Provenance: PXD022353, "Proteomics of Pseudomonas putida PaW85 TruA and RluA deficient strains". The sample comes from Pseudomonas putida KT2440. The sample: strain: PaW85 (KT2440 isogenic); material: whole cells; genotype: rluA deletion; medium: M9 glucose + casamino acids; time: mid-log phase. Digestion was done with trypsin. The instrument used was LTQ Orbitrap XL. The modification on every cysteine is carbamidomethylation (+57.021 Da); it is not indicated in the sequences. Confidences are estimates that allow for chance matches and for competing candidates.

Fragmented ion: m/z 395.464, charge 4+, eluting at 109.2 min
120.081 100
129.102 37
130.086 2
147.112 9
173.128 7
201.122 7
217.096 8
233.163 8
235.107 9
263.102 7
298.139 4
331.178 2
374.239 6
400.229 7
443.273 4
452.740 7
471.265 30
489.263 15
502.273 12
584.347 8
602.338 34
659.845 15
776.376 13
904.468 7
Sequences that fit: {"LFDSLVKDGEKAEK": 0.99}
Elemental formula: C70H115N17O24
Calculated monoisotopic mass: 1577.8301 Da
Explained intensity: 77%
Bonds covered: 7 of 13
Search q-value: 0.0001
Protein: Polyhydroxyalkanoate granule-associated protein GA2 (PP_5007, Q88D21)
Protein positions: 43-56
Taxon: Pseudomonas putida
Observed mass: 1577.827 Da
Residues the ladder does not order: L1-F2, S4-L5, G9-E13
Peaks accounted for:
immonium F: 120.081
y1-H2O: 129.102
y11^2+: 602.338
y12^2+: 659.845
y7: 776.376
y9^2+: 502.273
internal-FD-CO: 235.107
y1: 147.112
a2: 233.163
internal-FD: 263.102
y8: 904.468
y8^2+: 452.740
internal-SL-CO: 173.128
internal-SL: 201.122
y1-NH3: 130.086
y6^2+: 331.178